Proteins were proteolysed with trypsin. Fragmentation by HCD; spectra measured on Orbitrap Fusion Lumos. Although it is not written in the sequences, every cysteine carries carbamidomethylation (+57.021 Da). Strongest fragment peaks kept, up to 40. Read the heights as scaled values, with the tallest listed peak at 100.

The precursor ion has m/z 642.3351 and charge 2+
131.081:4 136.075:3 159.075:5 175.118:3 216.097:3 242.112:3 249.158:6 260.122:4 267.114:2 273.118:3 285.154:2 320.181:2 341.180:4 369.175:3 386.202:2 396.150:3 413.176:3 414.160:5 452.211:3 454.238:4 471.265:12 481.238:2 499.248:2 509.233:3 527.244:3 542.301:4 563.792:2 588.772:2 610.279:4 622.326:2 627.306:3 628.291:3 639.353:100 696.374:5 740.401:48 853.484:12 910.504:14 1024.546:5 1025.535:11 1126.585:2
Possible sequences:
- SATNGLTPAPQAR | very high, 99%
Modifications: none
Formula: C53H90N18O19
Theoretical neutral mass: 1282.6630 Da
Intensity explained: 81%
Bond coverage: 9 of 12
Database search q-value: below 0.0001
Observed mass: 1282.656 Da
Residues whose order the peaks leave open: S1-A2, P10-A12
Assignments:
- 639.35: y6
- 740.40: y7
- 910.50: y9
- 471.27: y4
- 853.48: y8
- 159.08: b2
- 414.16: b5-NH3
- 1024.55: y10
- 260.12: b3
- 454.24: y4-NH3
- 131.08: a2
- 542.30: y5
- 273.12: int. TNG
- 242.11: b3-H2O
- 527.24: b6-NH3
- 175.12: y1
- 413.18: b5-H2O
- 628.29: b7-NH3
- 216.10: int. TN
- 627.31: b7-H2O
- 622.33: y6-NH3
- 320.18: y6^2
- 386.20: int. TNGL
- 285.15: int. NGL